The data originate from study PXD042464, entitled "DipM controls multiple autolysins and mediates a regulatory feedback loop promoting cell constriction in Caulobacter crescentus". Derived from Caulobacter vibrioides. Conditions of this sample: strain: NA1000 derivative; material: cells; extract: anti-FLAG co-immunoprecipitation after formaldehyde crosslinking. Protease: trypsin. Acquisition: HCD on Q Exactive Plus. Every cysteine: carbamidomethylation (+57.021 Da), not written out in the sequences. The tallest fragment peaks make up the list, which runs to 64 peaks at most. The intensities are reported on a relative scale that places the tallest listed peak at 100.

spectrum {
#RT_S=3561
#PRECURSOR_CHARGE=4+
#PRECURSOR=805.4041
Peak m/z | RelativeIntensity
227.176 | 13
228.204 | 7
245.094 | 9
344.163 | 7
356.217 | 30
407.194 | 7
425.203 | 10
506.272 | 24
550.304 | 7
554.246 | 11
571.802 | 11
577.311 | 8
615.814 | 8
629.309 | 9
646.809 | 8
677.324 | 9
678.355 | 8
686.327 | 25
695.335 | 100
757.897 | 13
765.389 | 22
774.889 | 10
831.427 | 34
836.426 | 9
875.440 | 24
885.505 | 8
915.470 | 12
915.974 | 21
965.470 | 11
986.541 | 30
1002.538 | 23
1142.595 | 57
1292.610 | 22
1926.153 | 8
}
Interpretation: RKGM[Oxidation]DTLALPMVANFPAPPTEEASTAIW[Dioxidation]R [unlikely, 30%]; else RKGMDTLALPM[Oxidation]VANFPAPPTEEASTAIW[Dioxidation]R [unlikely, 5%]
Peak labels (best match):
mz,ion
344.16,b6-H2O^2+
425.20,internal PPTE
506.27,y3
550.30,b10^2+
554.25,internal PPTEE
577.31,y4
615.81,b11^2+
646.81,y11^2+
678.36,y5
686.33,y12-H2O^2+
695.34,y12^2+
757.90,b14^2+
765.39,y6
831.43,b15^2+
836.43,y7
915.47,b17^2+
915.97,b17^2+ 13C
965.47,y8
1002.54,b9
1292.61,y11